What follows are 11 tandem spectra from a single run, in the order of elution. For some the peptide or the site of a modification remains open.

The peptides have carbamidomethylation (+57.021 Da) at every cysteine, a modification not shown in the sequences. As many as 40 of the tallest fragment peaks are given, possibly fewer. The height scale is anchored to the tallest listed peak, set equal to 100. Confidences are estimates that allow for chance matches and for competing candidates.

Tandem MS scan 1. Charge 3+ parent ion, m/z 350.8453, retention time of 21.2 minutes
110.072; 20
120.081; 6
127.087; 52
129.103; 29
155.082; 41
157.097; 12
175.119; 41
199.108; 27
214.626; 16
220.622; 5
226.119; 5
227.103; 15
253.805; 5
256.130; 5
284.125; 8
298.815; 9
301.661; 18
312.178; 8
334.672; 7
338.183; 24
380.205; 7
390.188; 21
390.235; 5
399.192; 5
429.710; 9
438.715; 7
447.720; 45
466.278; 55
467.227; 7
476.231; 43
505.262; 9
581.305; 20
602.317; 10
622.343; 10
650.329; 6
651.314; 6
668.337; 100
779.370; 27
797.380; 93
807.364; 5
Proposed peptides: not identified
Measured neutral mass: 1049.514 Da

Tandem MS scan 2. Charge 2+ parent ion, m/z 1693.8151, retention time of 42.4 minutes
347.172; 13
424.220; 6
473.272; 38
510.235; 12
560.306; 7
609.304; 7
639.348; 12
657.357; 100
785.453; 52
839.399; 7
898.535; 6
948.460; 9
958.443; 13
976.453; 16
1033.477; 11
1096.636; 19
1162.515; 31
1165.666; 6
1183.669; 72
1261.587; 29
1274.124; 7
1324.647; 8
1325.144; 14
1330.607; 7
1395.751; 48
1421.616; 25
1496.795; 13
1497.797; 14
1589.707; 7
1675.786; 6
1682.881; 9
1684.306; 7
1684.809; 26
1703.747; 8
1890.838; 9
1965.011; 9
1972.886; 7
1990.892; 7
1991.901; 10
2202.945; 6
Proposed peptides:
1) AFQYVETHGEVCPANWTPDSPTIKPSPAASK with an M+1 precursor: 99%
Intensity explained: 96% | Backbone bonds with an ion: 21 of 30 | Measured neutral mass: 3385.616 Da (M+1 peak)
Peaks accounted for:
347.172; 13 b3
424.220; 6 int(PSPAA)
473.272; 38 y5
510.235; 12 b4
560.306; 7 y6
609.304; 7 b5
639.348; 12 y7-18
657.357; 100 y7
785.453; 52 y8
839.399; 7 b7
898.535; 6 y9
948.460; 9 a8
958.443; 13 b8-18
976.453; 16 b8
1033.477; 11 b9
1096.636; 19 y11
1162.515; 31 b10
1165.666; 6 y12-18
1183.669; 72 y12
1261.587; 29 b11
1274.124; 7 y24^2
1324.647; 8 y25^2
1325.144; 14 y25^2 13C
1330.607; 7 unknown
1395.751; 48 y14
1421.616; 25 b12
1496.795; 13 y15
1497.797; 14 y15 13C
1589.707; 7 b14
1675.786; 6 unknown
1682.881; 9 y16
1684.306; 7 precursor-18^2
1684.809; 26 precursor-17^2
1703.747; 8 b15
1890.838; 9 unknown
1965.011; 9 y19
1972.886; 7 unknown
1990.892; 7 b17
1991.901; 10 b17 13C
2202.945; 6 b19

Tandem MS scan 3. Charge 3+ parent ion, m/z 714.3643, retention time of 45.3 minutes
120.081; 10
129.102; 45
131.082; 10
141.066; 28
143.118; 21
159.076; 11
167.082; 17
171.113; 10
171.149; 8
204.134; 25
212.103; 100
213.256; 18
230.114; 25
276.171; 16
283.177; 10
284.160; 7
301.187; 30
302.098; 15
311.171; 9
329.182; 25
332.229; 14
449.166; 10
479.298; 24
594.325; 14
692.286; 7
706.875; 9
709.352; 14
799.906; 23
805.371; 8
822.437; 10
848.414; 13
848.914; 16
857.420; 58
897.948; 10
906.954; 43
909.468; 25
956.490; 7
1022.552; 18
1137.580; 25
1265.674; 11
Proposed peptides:
1) GTAVVN(deam)GEFKDLSLDDFKGK: 99%
Intensity explained: 91% | Backbone bonds with an ion: 16 of 19 | Measured neutral mass: 2140.071 Da
Peaks accounted for:
120.081; 10 F immonium
129.102; 45 y1-18
131.082; 10 a2
141.066; 28 b2-18
143.118; 21 int(AV-28)
159.076; 11 b2
167.082; 17 unknown
171.113; 10 int(AV)
171.149; 8 unknown
204.134; 25 y2
212.103; 100 b3-18
213.256; 18 unknown
230.114; 25 b3
276.171; 16 int(FK)
283.177; 10 unknown
284.160; 7 unknown
301.187; 30 a4
302.098; 15 int(N(deam)GE)
311.171; 9 b4-18
329.182; 25 b4
332.229; 14 y3
449.166; 10 int(N(deam)GEF)
479.298; 24 y4
594.325; 14 y5
692.286; 7 unknown
706.875; 9 y12^2
709.352; 14 y6
799.906; 23 y14^2
805.371; 8 unknown
822.437; 10 y7
848.414; 13 y15-18^2
848.914; 16 y15-17^2
857.420; 58 y15^2
897.948; 10 y16-18^2
906.954; 43 y16^2
909.468; 25 y8
956.490; 7 y17^2
1022.552; 18 y9
1137.580; 25 y10
1265.674; 11 y11

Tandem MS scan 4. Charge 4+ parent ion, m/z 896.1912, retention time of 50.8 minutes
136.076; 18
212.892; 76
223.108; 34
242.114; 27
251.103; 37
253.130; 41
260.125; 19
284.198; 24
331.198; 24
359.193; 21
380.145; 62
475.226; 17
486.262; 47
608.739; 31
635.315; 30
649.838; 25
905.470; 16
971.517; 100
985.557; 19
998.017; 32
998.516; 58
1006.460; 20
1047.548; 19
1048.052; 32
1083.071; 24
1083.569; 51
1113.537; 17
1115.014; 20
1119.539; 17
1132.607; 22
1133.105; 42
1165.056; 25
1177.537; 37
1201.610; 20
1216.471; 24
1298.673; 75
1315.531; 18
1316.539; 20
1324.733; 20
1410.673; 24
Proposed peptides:
1) ANEFHDVNCEVVAVSVDSHFSHLAWINTPRK with an M+3 precursor: 60%
Measured neutral mass: 3580.736 Da (M+3 peak)
Peaks accounted for:
136.076; 18 unknown
212.892; 76 unknown
223.108; 34 unknown
242.114; 27 unknown
251.103; 37 unknown
253.130; 41 unknown
260.125; 19 unknown
284.198; 24 unknown
331.198; 24 unknown
359.193; 21 unknown
380.145; 62 unknown
475.226; 17 unknown
486.262; 47 unknown
608.739; 31 b10^2
635.315; 30 unknown
649.838; 25 unknown
905.470; 16 unknown
971.517; 100 unknown
985.557; 19 y8
998.017; 32 y17^2
998.516; 58 y17^2 13C
1006.460; 20 unknown
1047.548; 19 y18^2
1048.052; 32 y18^2 13C
1083.071; 24 y19^2
1083.569; 51 y19^2 13C
1113.537; 17 unknown
1115.014; 20 unknown
1119.539; 17 unknown
1132.607; 22 y20^2
1133.105; 42 y20^2 13C
1165.056; 25 unknown
1177.537; 37 unknown
1201.610; 20 unknown
1216.471; 24 b10
1298.673; 75 unknown
1315.531; 18 b11
1316.539; 20 b11 13C
1324.733; 20 unknown
1410.673; 24 unknown

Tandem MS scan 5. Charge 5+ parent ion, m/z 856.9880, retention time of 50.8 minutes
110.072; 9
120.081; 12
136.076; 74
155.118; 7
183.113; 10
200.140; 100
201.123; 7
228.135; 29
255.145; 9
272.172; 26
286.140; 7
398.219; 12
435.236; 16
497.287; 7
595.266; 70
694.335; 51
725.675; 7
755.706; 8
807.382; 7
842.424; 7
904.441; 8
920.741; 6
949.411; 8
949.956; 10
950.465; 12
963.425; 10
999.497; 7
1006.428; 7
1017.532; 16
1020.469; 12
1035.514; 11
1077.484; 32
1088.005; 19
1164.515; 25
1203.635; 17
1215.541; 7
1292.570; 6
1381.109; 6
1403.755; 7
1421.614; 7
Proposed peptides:
1) NIGGDEDDKNIGSDEDHLSLKEFSELEQSGYYVCYPR with an M+2 precursor: 90%
Intensity explained: 71% | Backbone bonds with an ion: 11 of 36 | Measured neutral mass: 4279.904 Da (M+2 peak)
Peaks accounted for:
110.072; 9 H immonium
120.081; 12 F immonium
136.076; 74 Y immonium
155.118; 7 unknown
183.113; 10 int(LS-18)
200.140; 100 a2
201.123; 7 int(LS)
228.135; 29 b2
255.145; 9 y2-17
272.172; 26 y2
286.140; 7 unknown
398.219; 12 unknown
435.236; 16 y3
497.287; 7 unknown
595.266; 70 y4
694.335; 51 y5
725.675; 7 unknown
755.706; 8 unknown
807.382; 7 unknown
842.424; 7 unknown
904.441; 8 unknown
920.741; 6 unknown
949.411; 8 unknown
949.956; 10 unknown
950.465; 12 unknown
963.425; 10 unknown
999.497; 7 unknown
1006.428; 7 b19^2
1017.532; 16 unknown
1020.469; 12 y7
1035.514; 11 unknown
1077.484; 32 y8
1088.005; 19 unknown
1164.515; 25 y9
1203.635; 17 unknown
1215.541; 7 unknown
1292.570; 6 y10
1381.109; 6 unknown
1403.755; 7 unknown
1421.614; 7 y11

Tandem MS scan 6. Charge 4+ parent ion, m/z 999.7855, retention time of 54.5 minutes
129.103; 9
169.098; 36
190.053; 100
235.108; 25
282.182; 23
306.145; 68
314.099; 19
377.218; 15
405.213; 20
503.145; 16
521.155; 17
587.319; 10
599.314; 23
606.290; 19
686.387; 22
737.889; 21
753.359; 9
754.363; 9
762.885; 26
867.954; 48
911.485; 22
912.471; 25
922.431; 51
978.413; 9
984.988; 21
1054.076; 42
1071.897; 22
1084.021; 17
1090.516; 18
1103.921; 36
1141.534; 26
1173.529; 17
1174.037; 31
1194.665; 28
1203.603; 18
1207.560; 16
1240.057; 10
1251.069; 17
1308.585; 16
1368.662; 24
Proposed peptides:
1) SFAVPAIPPPGPPTYDPALPSTPLLSQQALNHHIHSVK with an M+1 precursor: 60%
Measured neutral mass: 3995.113 Da (M+1 peak)
Peaks accounted for:
129.103; 9 y1-18
169.098; 36 unknown
190.053; 100 unknown
235.108; 25 b2
282.182; 23 int(PAI)
306.145; 68 b3
314.099; 19 unknown
377.218; 15 a4
405.213; 20 b4
503.145; 16 unknown
521.155; 17 unknown
587.319; 10 unknown
599.314; 23 unknown
606.290; 19 unknown
686.387; 22 b7
737.889; 21 unknown
753.359; 9 unknown
754.363; 9 unknown
762.885; 26 unknown
867.954; 48 unknown
911.485; 22 unknown
912.471; 25 unknown
922.431; 51 unknown
978.413; 9 unknown
984.988; 21 unknown
1054.076; 42 y19^2
1071.897; 22 unknown
1084.021; 17 unknown
1090.516; 18 unknown
1103.921; 36 y31^3
1141.534; 26 unknown
1173.529; 17 unknown
1174.037; 31 unknown
1194.665; 28 y22^2
1203.603; 18 unknown
1207.560; 16 unknown
1240.057; 10 unknown
1251.069; 17 unknown
1308.585; 16 unknown
1368.662; 24 unknown

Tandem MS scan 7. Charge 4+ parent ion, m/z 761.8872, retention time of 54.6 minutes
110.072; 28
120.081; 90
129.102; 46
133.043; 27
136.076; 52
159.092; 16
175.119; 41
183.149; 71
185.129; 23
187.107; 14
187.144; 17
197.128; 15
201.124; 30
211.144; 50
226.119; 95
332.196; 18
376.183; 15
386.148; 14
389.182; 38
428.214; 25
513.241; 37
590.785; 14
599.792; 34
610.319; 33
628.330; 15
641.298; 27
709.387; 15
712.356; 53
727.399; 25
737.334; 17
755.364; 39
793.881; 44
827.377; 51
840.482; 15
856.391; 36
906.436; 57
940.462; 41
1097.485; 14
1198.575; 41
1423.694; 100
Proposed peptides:
1) VSISGTTVILTCPQYPGSEILWQHNDK with an M+1 precursor: 90%
Intensity explained: 59% | Backbone bonds with an ion: 9 of 26 | Measured neutral mass: 3043.520 Da (M+1 peak)
Peaks accounted for:
110.072; 28 H immonium
120.081; 90 unknown
129.102; 46 y1-18
133.043; 27 C(cam) immonium
136.076; 52 Y immonium
159.092; 16 W immonium
175.119; 41 unknown
183.149; 71 unknown
185.129; 23 unknown
187.107; 14 b2
187.144; 17 unknown
197.128; 15 unknown
201.124; 30 int(SI)
211.144; 50 unknown
226.119; 95 int(PQ)
332.196; 18 unknown
376.183; 15 y3
386.148; 14 int(CPQ)
389.182; 38 int(PQY)
428.214; 25 unknown
513.241; 37 y4
590.785; 14 unknown
599.792; 34 unknown
610.319; 33 unknown
628.330; 15 b7-18
641.298; 27 y5
709.387; 15 unknown
712.356; 53 y12^2
727.399; 25 b8-18
737.334; 17 unknown
755.364; 39 unknown
793.881; 44 y13^2
827.377; 51 y6
840.482; 15 b9-18
856.391; 36 unknown
906.436; 57 y15^2
940.462; 41 y7
1097.485; 14 unknown
1198.575; 41 unknown
1423.694; 100 y12

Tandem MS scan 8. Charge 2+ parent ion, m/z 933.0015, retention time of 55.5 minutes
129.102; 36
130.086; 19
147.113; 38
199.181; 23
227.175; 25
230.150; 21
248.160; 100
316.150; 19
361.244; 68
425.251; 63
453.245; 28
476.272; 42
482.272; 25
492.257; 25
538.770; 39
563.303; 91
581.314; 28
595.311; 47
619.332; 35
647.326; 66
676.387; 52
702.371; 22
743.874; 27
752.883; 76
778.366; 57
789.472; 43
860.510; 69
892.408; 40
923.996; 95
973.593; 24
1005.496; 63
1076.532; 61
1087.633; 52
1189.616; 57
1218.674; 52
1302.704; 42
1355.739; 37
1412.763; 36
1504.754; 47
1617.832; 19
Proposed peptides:
1) KN(-nh3)GGLGHMNIALLSDLTK: 70%
Measured neutral mass: 1863.988 Da
Peaks accounted for:
129.102; 36 y1-18
130.086; 19 y1-17
147.113; 38 y1
199.181; 23 int(LL-28)
227.175; 25 int(LL)
230.150; 21 y2-18
248.160; 100 y2
316.150; 19 int(LSD)
361.244; 68 y3
425.251; 63 a5
453.245; 28 b5
476.272; 42 y4
482.272; 25 unknown
492.257; 25 b6-18
538.770; 39 b11^2
563.303; 91 y5
581.314; 28 unknown
595.311; 47 b12^2
619.332; 35 a7
647.326; 66 b7
676.387; 52 y6
702.371; 22 unknown
743.874; 27 b15-18^2
752.883; 76 b15^2
778.366; 57 b8
789.472; 43 y7
860.510; 69 y8
892.408; 40 b9
923.996; 95 precursor-18^2
973.593; 24 y9
1005.496; 63 b10
1076.532; 61 b11
1087.633; 52 y10
1189.616; 57 b12
1218.674; 52 y11
1302.704; 42 b13
1355.739; 37 y12
1412.763; 36 y13
1504.754; 47 b15
1617.832; 19 b16

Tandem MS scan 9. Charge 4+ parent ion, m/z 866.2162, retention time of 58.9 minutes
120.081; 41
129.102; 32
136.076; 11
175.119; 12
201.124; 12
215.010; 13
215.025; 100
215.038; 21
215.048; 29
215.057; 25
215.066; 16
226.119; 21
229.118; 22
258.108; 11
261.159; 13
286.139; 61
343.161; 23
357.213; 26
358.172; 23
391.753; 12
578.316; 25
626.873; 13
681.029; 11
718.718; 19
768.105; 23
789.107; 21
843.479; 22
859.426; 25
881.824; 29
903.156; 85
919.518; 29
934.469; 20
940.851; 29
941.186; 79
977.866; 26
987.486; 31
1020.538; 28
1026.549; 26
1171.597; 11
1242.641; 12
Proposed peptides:
1) IDGVEQLNN(deam)ILVIGM(ox)TNRPDLIDEALLRPGR: 40%
2) IDGVEQLN(deam)NILVIGM(ox)TNRPDLIDEALLRPGR: 35%
3) IDGVEQ(deam)LNNILVIGM(ox)TNRPDLIDEALLRPGR: 5%
Measured neutral mass: 3460.836 Da
Peaks accounted for (top candidate):
120.081; 41 unknown
129.102; 32 unknown
136.076; 11 unknown
175.119; 12 y1
201.124; 12 a2
215.010; 13 unknown
215.025; 100 unknown
215.038; 21 unknown
215.048; 29 unknown
215.057; 25 unknown
215.066; 16 unknown
226.119; 21 unknown
229.118; 22 b2
258.108; 11 unknown
261.159; 13 unknown
286.139; 61 b3
343.161; 23 int(LNN(deam))
357.213; 26 unknown
358.172; 23 unknown
391.753; 12 y7^2
578.316; 25 unknown
626.873; 13 y11^2
681.029; 11 unknown
718.718; 19 unknown
768.105; 23 unknown
789.107; 21 y21^3
843.479; 22 unknown
859.426; 25 unknown
881.824; 29 unknown
903.156; 85 y24^3
919.518; 29 unknown
934.469; 20 unknown
940.851; 29 y25^3
941.186; 79 y25^3 13C
977.866; 26 unknown
987.486; 31 unknown
1020.538; 28 y18^2
1026.549; 26 unknown
1171.597; 11 unknown
1242.641; 12 unknown

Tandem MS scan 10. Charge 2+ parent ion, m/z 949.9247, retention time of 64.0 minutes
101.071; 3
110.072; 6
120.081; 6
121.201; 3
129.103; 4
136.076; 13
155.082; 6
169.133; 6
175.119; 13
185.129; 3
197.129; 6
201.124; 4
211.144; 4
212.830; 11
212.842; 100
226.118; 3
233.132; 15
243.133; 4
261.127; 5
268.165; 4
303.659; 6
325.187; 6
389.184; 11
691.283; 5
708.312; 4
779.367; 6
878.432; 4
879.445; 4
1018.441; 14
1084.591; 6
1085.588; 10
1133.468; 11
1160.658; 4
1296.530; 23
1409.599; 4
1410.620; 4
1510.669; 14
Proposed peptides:
1) M(ox)LQTLYDYFW(diox)WER: 45%
2) M(ox)LQTLYDYFWW(diox)ER: 45%
Measured neutral mass: 1897.835 Da
Peaks accounted for (top candidate):
101.071; 3 Q immonium
110.072; 6 unknown
120.081; 6 F immonium
121.201; 3 unknown
129.103; 4 unknown
136.076; 13 Y immonium
155.082; 6 unknown
169.133; 6 unknown
175.119; 13 y1
185.129; 3 unknown
197.129; 6 b2-64
201.124; 4 unknown
211.144; 4 unknown
212.830; 11 unknown
212.842; 100 unknown
226.118; 3 unknown
233.132; 15 a2
243.133; 4 unknown
261.127; 5 b2
268.165; 4 unknown
303.659; 6 unknown
325.187; 6 b3-64
389.184; 11 b3
691.283; 5 y4-17
708.312; 4 y4
779.367; 6 unknown
878.432; 4 unknown
879.445; 4 unknown
1018.441; 14 y6
1084.591; 6 unknown
1085.588; 10 unknown
1133.468; 11 y7
1160.658; 4 unknown
1296.530; 23 y8
1409.599; 4 b10
1410.620; 4 unknown
1510.669; 14 y10

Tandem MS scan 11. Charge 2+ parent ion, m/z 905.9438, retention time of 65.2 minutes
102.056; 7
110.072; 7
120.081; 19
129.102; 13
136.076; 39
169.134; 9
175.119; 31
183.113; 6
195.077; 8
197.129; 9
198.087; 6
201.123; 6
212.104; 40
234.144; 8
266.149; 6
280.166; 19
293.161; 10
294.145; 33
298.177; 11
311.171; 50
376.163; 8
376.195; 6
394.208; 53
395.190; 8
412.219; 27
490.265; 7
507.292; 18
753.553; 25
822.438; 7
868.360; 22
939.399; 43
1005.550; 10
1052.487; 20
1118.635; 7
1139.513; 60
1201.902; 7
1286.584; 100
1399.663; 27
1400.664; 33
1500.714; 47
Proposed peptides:
1) NPVTIFSLATNEM(ox)W(ox)R: 70%
Measured neutral mass: 1809.873 Da
Peaks accounted for:
102.056; 7 E immonium
110.072; 7 unknown
120.081; 19 F immonium
129.102; 13 unknown
136.076; 39 unknown
169.134; 9 int(PV-28)
175.119; 31 y1
183.113; 6 int(VT-18)
195.077; 8 b2-17
197.129; 9 int(PV)
198.087; 6 unknown
201.123; 6 int(VT)
212.104; 40 b2
234.144; 8 unknown
266.149; 6 unknown
280.166; 19 int(PVT-18)
293.161; 10 b3-18
294.145; 33 b3-17
298.177; 11 int(PVT)
311.171; 50 b3
376.163; 8 unknown
376.195; 6 unknown
394.208; 53 b4-18
395.190; 8 b4-17
412.219; 27 b4
490.265; 7 unknown
507.292; 18 b5-18
753.553; 25 unknown
822.438; 7 unknown
868.360; 22 y6
939.399; 43 y7
1005.550; 10 unknown
1052.487; 20 y8
1118.635; 7 unknown
1139.513; 60 y9
1201.902; 7 unknown
1286.584; 100 y10
1399.663; 27 y11
1400.664; 33 y11 13C
1500.714; 47 y12

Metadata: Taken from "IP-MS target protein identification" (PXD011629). Sample conditions: material: SDS-PAGE gel band of immunoprecipitate; treatment: immunoprecipitation with monoclonal antibody; extract: antibody pull-down, in-gel digest. Enzyme: trypsin. The spectra were recorded with HCD fragmentation.